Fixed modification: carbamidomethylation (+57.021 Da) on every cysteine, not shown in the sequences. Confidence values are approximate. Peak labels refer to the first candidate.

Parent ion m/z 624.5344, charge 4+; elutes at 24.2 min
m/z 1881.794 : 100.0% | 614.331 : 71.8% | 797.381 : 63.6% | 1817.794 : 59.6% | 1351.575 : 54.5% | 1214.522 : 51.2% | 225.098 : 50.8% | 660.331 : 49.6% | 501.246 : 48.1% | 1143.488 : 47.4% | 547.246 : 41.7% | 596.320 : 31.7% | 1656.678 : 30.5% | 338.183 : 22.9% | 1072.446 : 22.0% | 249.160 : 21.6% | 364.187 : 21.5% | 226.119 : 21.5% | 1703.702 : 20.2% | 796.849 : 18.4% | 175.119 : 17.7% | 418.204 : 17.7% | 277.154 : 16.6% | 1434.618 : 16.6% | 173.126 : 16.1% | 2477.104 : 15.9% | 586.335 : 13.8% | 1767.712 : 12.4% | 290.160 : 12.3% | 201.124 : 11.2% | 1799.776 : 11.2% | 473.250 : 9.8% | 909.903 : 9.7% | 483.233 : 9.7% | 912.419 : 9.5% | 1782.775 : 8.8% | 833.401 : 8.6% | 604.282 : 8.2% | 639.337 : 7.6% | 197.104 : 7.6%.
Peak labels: 175.119: y1 +R; 418.204: y3 +NE; 547.246: y4 +E; 660.331: y5 +L; 797.381: y6 +H; 912.419: y7 +D; 1072.446: y8 +C; 1143.488: y9 +A; 1214.522: y10 +A; 1351.575: y11 +H; 1656.678: y14 +GTM[+15.9949]; 1881.794: y16 +PQ; 225.098: b2 +HS; 338.183: b3 +I; 501.246: b4 +Y; 614.331: b5 +L; 1434.618: y12-CH4SO; 1767.712: y15-NH3; 483.233: b4-H2O; 596.320: b5-H2O; 1817.794: b16-H2O; 197.104: a2; 473.250: a4; 586.335: a5; 173.126: SI-CO internal; 201.124: SI internal; 226.119: PQ internal; 249.160: IY-CO internal; 277.154: IY internal; 364.187: SIY internal
Candidates:
#1 HSIYLPQGTM[+15.9949]HAACDHLENER, confident
Calculated monoisotopic mass: 2494.1118 Da
Error: -1.3 ppm
Intensity explained: 89%
Protein: Uncharacterized protein (SMACR_09191, A0A8S8ZWD1)
Precursor neutral mass: 2494.108 Da

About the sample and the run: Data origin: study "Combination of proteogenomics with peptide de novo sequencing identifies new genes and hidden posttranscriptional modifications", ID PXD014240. Sampled organism(s): Sordaria macrospora. Experimental condition: strain: R19027 (wild type); genotype: wild type; genome: PRJNA391581; material: mycelium; time: 7 days; medium: BMM liquid medium; method: trypsin digestion, pH 8. The peptides come from proteins digested with trypsin.